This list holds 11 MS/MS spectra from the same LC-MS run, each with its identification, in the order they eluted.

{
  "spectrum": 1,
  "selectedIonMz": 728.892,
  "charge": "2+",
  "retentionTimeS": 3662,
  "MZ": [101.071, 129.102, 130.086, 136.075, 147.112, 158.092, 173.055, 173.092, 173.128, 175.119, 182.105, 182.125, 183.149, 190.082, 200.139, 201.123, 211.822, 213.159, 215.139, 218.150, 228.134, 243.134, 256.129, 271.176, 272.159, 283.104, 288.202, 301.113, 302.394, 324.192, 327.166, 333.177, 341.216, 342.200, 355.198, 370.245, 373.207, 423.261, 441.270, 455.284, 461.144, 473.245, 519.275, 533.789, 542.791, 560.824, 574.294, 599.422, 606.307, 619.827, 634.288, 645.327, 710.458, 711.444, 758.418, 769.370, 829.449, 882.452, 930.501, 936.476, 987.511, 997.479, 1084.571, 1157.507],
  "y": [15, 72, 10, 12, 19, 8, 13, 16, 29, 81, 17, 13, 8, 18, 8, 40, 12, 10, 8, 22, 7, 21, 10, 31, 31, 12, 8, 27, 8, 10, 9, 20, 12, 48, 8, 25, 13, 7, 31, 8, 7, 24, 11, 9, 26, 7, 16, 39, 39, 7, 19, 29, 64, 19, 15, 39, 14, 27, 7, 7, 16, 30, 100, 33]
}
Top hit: SLATPGTALATPSNR - very strong
What each peak is:
ion	m/z
y(11)	1084.571
y(1)	175.119
b(2)	201.123
b(3)	272.159
a(2)	173.128
y(6)	645.327
y(11)²⁺	542.791
y(4)	473.245
y(5)	574.294
y(10)	987.511
y(7)	758.418
y(8)	829.449
b(4)	373.207
int TPG	256.129
y(11)-H2O²⁺	533.789
int ATPG	327.166
y(1)-NH3	158.092
b(4)-H2O	355.198
y(9)	930.501
y(13)-H2O²⁺	619.827

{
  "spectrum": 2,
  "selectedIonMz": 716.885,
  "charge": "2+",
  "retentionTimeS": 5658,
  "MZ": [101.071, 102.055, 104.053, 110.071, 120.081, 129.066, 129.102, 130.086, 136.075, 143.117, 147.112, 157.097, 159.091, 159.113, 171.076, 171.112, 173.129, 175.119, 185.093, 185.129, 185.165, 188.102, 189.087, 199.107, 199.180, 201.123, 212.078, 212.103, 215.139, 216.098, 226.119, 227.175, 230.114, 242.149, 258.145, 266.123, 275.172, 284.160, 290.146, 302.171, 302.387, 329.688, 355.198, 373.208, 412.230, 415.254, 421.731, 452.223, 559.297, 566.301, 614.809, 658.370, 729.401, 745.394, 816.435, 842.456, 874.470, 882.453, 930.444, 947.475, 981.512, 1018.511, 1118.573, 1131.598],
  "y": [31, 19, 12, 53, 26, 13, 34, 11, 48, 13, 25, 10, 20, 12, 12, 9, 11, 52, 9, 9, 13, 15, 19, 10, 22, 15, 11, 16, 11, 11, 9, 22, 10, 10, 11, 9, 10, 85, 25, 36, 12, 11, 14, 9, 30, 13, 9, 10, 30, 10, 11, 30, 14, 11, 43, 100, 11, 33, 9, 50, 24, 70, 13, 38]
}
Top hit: STILAMSAVFHQK - very strong
What each peak is:
ion	m/z
b(3)-H2O	284.160
y(9)	1018.511
imm H	110.071
y(8)	947.475
y(7)	816.435
y(10)	1131.598
b(3)	302.171
y(1)-H2O	129.102
imm Q	101.071
y(5)	658.370
y(4)	559.297
y(3)	412.230
imm F	120.081
y(1)	147.112
int IL	227.175
int IL-CO	199.180
b(2)	189.087
y(6)	729.401
int AV-CO	143.117
b(4)	415.254
imm M	104.053
b(2)-H2O	171.076
y(1)-NH3	130.086
int TI	215.139
b(9)	874.470
y(2)-NH3	258.145
y(2)	275.172
y(10)²⁺	566.301
int AV	171.112
int HQ	266.123
y(8)-NH3	930.444
int LA	185.129

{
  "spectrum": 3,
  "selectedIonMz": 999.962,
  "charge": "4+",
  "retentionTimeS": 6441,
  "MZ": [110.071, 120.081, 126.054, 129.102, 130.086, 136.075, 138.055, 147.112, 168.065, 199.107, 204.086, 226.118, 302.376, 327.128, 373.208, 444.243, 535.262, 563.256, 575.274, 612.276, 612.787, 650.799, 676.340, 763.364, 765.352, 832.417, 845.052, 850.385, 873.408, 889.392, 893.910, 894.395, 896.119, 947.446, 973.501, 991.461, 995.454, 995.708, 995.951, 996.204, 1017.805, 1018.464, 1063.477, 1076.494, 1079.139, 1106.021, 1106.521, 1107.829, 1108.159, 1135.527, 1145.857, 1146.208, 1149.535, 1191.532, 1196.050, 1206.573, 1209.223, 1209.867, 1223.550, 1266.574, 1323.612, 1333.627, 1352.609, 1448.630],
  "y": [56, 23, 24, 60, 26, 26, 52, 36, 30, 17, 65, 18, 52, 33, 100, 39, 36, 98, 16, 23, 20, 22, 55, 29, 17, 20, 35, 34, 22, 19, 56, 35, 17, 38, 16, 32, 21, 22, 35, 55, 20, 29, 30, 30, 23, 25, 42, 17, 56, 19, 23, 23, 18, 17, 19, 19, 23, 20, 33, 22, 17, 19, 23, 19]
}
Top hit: (pyro)-QSQVHLSWSPAEDHNSPIEKYDIEFEDKEMAPEK - very strong
What each peak is:
ion	m/z
y(3)	373.208
b(5)	563.256
y(1)-H2O	129.102
imm H	110.071
y(28)³⁺ isotope	1108.159
b(16)²⁺	893.910
precursor-NH3⁴⁺ 2nd isotope	996.204
b(6)	676.340
y(18)²⁺ isotope	1106.521
y(4)	444.243
y(8)	947.446
a(5)	535.262
y(1)	147.112
precursor-NH3⁴⁺ isotope	995.951
b(15)²⁺	850.385
b(3)	327.128
y(10)	1223.550
y(9)	1076.494
b(19)²⁺	1063.477
b(9)-H2O	1018.464
b(7)	763.364
y(1)-NH3	130.086
imm Y	136.075
y(18)²⁺	1106.021
y(10)²⁺	612.276
imm F	120.081
y(11)	1352.609
precursor-NH3⁴⁺	995.708
b(22)²⁺	1266.574
precursor-H2O⁴⁺	995.454
y(10)²⁺ isotope	612.787
y(7)	832.417
b(13)	1448.630
b(12)	1333.627
y(20)²⁺	1206.573
y(19)²⁺	1149.535
y(28)³⁺	1107.829
y(22)-H2O²⁺	1323.612
y(5)	575.274

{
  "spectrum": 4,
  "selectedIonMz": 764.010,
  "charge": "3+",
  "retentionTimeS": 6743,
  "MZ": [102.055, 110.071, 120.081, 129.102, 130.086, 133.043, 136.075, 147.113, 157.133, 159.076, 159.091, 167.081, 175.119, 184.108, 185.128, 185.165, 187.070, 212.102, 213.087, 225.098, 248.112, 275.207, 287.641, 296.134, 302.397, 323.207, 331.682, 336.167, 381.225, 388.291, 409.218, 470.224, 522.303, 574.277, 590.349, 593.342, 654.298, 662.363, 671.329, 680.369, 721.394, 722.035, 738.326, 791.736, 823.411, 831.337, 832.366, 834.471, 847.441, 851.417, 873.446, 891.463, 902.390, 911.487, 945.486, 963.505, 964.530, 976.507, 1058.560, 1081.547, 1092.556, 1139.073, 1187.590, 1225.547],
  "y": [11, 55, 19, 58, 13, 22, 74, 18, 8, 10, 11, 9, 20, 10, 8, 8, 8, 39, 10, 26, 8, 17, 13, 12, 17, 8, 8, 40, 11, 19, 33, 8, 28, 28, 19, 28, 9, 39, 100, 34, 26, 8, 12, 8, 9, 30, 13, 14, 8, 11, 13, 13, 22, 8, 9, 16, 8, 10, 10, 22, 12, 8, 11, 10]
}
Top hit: YGPC(cam)FLLSTGEYAC(cam)PPGGGMR - strong
What each peak is:
ion	m/z
y(7)	671.329
imm Y	136.075
y(7)²⁺	336.167
int PGG	212.102
y(6)	574.277
y(9)	902.390
imm C(cam)	133.043
y(1)	175.119
imm F	120.081
y(6)²⁺	287.641
b(6)	738.326
imm E	102.055
b(7)	851.417
b(11)	1225.547
y(7)-NH3	654.298
a(7)	823.411

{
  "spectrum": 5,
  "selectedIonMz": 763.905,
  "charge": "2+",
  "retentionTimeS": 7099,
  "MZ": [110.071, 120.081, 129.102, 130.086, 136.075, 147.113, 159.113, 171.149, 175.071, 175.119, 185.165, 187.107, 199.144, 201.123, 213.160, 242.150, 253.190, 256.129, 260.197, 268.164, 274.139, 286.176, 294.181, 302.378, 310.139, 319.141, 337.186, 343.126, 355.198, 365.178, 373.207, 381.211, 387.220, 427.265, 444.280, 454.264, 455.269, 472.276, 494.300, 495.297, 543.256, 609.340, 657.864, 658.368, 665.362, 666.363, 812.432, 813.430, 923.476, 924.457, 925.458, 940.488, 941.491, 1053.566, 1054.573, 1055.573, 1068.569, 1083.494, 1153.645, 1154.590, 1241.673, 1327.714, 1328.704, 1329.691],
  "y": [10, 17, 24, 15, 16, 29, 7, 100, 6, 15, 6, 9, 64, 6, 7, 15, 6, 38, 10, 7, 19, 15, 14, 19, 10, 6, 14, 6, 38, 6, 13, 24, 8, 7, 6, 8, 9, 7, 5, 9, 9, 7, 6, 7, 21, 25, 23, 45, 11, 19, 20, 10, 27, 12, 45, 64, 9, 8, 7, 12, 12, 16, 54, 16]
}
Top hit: (pyro)-QTPMYAHSIAALLK - strong
What each peak is:
ion	m/z
y(1)	147.113
y(1)-H2O	129.102
imm Y	136.075
y(1)-NH3	130.086
y(2)	260.197
b(3)	310.139
imm H	110.071
b(10)	1083.494
y(11)²⁺	609.340
y(12)²⁺ isotope	658.368
y(12)²⁺	657.864
Likely interfering peptide: VVSSVLQFGNISFK/2 at m/z 762.92, with b(2) 199.144, b(3) 286.176, y(2) 294.181, b(4) 373.207, y(3) 381.211, b(5) 472.276, y(4) 494.300, y(6) 665.362, y(7) 812.432, y(8) 940.488, y(9) 1053.566

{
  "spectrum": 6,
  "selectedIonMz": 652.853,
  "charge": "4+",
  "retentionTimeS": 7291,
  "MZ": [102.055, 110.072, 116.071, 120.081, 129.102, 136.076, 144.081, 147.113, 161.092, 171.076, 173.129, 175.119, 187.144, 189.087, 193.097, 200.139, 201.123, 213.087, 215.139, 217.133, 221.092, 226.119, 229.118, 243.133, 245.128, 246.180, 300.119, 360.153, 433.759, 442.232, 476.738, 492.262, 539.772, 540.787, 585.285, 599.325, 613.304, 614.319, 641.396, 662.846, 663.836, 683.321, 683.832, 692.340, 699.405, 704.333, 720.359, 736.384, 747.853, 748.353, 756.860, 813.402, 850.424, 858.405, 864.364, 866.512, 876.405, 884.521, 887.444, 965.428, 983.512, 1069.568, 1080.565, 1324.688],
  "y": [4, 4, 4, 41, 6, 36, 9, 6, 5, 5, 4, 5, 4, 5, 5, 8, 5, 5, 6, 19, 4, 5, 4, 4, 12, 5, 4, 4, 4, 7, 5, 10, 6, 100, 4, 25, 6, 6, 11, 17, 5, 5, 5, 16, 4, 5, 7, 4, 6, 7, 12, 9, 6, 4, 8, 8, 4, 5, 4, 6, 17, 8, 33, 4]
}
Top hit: AGKGLTIVGSVLEGTFLDNHPQAQR - very strong
What each peak is:
ion	m/z
b(3)-H2O²⁺	120.081
y(5)	599.325
y(12)²⁺	692.340
y(13)²⁺	756.860
b(7)	641.396
y(14)²⁺	813.402
b(10)-H2O	866.512
y(13)-NH3²⁺	748.353
y(9)²⁺	539.772
y(10)²⁺	613.304
y(13)-H2O²⁺	747.853
y(7)	850.424
y(1)	175.119
b(10)	884.521
y(11)²⁺	663.836
y(12)-NH3²⁺	683.832
imm H	110.072
b(10)-H2O²⁺	433.759
y(6)	736.384
imm E	102.055

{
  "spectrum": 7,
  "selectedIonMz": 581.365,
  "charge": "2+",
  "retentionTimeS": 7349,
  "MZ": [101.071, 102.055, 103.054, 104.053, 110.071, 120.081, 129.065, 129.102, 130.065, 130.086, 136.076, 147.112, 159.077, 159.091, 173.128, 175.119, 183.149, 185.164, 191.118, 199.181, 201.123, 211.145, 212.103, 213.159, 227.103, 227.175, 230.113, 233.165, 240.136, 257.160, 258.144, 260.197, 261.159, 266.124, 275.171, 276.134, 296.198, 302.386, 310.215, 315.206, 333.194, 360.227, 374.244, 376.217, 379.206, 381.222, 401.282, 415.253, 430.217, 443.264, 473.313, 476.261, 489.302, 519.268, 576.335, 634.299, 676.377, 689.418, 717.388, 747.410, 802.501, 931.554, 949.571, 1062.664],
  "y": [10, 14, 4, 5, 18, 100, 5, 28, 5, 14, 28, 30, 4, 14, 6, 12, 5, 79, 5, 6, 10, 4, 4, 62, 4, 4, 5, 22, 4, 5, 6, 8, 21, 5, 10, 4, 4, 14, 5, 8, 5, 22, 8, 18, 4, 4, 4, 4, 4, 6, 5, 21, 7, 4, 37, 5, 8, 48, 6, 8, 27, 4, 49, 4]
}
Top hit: VLFLISLTQK - very strong
What each peak is:
ion	m/z
imm F	120.081
a(2)	185.164
b(2)	213.159
y(8)	949.571
y(6)	689.418
y(5)	576.335
y(1)	147.112
y(1)-H2O	129.102
y(7)	802.501
int LF-CO	233.165
b(3)	360.227
int LF	261.159
y(3)	376.217
y(1)-NH3	130.086
int IS	201.123
imm Q	101.071
y(2)	275.171
int LFL	374.244
y(4)	489.302
int IS-CO	173.128
int LI-CO	199.181
y(2)-NH3	258.144
y(2)-H2O	257.160
b(4)	473.313
int TQ	230.113
y(9)	1062.664
int TQ-H2O	212.103
y(8)-H2O	931.554
int LI	227.175
int ISLT	415.253

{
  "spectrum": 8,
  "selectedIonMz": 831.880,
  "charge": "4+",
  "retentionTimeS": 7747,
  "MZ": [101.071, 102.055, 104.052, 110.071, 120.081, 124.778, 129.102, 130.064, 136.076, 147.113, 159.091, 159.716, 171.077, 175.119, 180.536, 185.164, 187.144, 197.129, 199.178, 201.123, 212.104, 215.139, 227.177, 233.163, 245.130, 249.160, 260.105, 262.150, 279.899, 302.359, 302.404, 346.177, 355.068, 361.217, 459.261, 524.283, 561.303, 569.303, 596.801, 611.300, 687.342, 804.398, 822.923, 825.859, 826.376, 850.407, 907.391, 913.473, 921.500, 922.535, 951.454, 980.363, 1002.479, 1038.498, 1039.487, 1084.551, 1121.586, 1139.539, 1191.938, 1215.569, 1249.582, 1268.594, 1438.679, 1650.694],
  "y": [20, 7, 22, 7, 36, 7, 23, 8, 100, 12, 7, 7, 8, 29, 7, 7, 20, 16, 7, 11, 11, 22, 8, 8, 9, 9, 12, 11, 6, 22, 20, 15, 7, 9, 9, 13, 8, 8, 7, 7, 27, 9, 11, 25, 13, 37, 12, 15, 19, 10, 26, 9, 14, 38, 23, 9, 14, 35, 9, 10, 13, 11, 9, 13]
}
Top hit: LTEDVLADDRDDYEYLMQTSTYYYSVR - strong
What each peak is:
ion	m/z
imm Y	136.076
y(8)	1038.498
y(6)	850.407
y(9)	1139.539
y(1)	175.119
y(5)	687.342
y(7)	951.454
b(14)²⁺	825.859
y(8) isotope	1039.487
b(2)	215.139
imm M	104.052
imm Q	101.071
a(2)	187.144
b(2)-H2O	197.129
y(4)	524.283
b(14)	1650.694
y(10)-H2O	1249.582
int MQ	260.105
b(15)²⁺	907.391
int LM	245.130
y(3)	361.217
imm E	102.055

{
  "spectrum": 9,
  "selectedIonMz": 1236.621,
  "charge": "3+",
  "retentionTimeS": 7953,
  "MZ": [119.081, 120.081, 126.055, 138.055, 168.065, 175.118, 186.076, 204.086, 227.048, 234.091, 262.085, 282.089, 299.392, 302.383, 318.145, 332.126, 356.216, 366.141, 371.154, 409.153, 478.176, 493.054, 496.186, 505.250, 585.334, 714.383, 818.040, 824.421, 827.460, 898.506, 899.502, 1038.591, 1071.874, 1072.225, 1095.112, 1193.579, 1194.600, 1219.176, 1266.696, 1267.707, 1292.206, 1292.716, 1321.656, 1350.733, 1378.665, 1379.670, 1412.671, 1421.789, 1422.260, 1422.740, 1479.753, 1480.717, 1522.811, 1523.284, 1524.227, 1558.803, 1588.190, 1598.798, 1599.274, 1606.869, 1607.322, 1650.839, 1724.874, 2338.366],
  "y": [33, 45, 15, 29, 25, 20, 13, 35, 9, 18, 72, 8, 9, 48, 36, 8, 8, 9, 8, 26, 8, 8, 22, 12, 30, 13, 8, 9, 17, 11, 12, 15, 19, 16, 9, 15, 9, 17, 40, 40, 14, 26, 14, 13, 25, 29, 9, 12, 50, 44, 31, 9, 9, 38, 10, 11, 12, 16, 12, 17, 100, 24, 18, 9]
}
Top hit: TC(cam)FSPASDGSDFTFLRPLSVQQPSALALEPEALR - strong
What each peak is:
ion	m/z
b(2)	262.085
imm F	120.081
y(12) isotope	1267.707
y(12)	1266.696
y(5)	585.334
b(3)	409.153
y(23)²⁺ isotope	1292.716
b(4)	496.186
y(1)	175.118
a(2)	234.091
y(7)	827.460
y(30)²⁺	1606.869
y(23)²⁺	1292.206
y(6)	714.383
y(26)²⁺	1421.789
y(8) isotope	899.502
y(8)	898.506
y(14)	1522.811
int PASD	371.154
b(4)-H2O	478.176

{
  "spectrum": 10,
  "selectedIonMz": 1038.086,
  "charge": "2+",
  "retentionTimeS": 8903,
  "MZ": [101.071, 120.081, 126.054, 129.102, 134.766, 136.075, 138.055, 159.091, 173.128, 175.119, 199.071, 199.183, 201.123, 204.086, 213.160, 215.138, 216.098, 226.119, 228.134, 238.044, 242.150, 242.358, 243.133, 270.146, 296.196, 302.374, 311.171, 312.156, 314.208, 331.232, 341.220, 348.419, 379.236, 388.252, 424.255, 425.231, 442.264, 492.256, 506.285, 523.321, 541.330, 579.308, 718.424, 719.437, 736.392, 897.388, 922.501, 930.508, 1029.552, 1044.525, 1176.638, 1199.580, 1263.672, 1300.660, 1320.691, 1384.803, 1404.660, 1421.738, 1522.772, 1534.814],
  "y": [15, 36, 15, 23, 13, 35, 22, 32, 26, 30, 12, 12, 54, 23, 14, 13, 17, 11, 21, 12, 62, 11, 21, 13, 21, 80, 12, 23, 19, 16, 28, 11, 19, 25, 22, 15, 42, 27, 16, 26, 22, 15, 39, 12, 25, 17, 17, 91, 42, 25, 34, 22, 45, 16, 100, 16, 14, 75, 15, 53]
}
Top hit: TVLQVLTGSFVPDLIVSMR - very strong
What each peak is:
ion	m/z
y(12)	1320.691
y(8)	930.508
y(13)	1421.738
int LQ	242.150
b(2)	201.123
y(14)	1534.814
y(11)	1263.672
b(4)	442.264
y(6)	718.424
imm F	120.081
y(10)	1176.638
y(1)	175.119
int VLQ	341.220
y(4)	492.256
b(5)-H2O	523.321
a(2)	173.128
int VPD	312.156
b(5)	541.330
b(4)-H2O	424.255
b(3)-H2O	296.196
int QV	228.134
b(3)	314.208
y(9)-H2O²⁺	506.285
imm Q	101.071
b(4)-NH3	425.231
int VL	213.160
int LT	215.138
y(6) isotope	719.437

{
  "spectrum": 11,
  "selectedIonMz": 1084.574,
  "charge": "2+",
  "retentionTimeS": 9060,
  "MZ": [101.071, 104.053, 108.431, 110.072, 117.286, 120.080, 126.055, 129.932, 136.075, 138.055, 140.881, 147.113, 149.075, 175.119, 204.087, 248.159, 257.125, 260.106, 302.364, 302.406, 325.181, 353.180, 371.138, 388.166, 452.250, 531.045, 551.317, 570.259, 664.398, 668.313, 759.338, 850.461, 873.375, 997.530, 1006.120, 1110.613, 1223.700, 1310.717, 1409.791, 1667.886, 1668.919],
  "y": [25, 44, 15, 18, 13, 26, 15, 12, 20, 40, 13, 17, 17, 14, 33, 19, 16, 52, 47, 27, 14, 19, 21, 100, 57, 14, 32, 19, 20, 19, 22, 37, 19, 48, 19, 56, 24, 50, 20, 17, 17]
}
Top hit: MQQIEEVSILFADIVGFTK - very strong
What each peak is:
ion	m/z
b(3)	388.166
y(4)	452.250
y(10)	1110.613
b(2)	260.106
y(12)	1310.717
y(9)	997.530
imm M	104.053
y(8)	850.461
y(5)	551.317
imm F	120.080
imm Q	101.071
y(11)	1223.700
b(6)	759.338
b(3)-NH3	371.138
y(13)	1409.791
y(6)	664.398
y(2)	248.159
y(15)	1667.886
y(1)	147.113
int QQ	257.125

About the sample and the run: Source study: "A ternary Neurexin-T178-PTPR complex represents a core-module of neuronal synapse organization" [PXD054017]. The study covers Mus musculus and Rattus norvegicus. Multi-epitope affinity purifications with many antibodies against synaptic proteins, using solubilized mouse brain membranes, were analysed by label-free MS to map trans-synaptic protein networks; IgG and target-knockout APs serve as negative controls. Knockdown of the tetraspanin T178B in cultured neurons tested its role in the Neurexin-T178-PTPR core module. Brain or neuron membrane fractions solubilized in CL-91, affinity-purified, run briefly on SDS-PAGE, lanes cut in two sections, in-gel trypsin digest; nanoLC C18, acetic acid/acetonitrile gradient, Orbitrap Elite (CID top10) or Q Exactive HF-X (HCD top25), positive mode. Experimental condition: material: brain membrane fraction; treatment: none (input membranes); method: Q Exactive HF-X, HCD top25. Digestion of the proteins employed trypsin. Spectra were acquired by HCD fragmentation.